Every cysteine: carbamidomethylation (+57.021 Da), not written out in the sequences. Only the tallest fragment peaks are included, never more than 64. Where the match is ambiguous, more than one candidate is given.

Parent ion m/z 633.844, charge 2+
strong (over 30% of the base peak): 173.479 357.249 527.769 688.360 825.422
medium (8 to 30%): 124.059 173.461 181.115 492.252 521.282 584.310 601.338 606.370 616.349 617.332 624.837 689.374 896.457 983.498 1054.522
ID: VLASAHSSELPR (confident, 99%)
Backbone bonds with an ion: 7 of 11; Species: Schizosaccharomyces japonicus; Precursor neutral mass: 1265.673 Da; Peptide ends: one end was not made by the enzyme; Stretches of unproven order: S8-R12
Assignments:
- 492.252: y9++
- 527.769: y10++
- 584.310: y11++
- 601.338: y5
- 624.837: precursor-H2O++
- 688.360: y6
- 825.422: y7
- 896.457: y8
- 983.498: y9
- 1054.522: y10

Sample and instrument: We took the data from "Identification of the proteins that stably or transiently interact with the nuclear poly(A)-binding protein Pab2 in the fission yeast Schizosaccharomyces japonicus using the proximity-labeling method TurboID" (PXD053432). The sample originates from Schizosaccharomyces japonicus. Cells lysed in RIPA buffer; biotinylated proteins captured on streptavidin beads, trypsin-digested, desalted on SOLAµ plates; label-free nanoLC-MS/MS (Easy-nLC 1200, 60-min C18 gradient) on Orbitrap Fusion; MaxQuant search. Sample conditions: material: vegetative cells; genotype: Pab2-TurboID fusion; treatment: bait: Pab2-TurboID proximity labeling; extract: streptavidin enrichment of biotinylated proteins. Proteolytic enzyme: trypsin. Spectra were acquired by HCD fragmentation; the instrument was Orbitrap Fusion.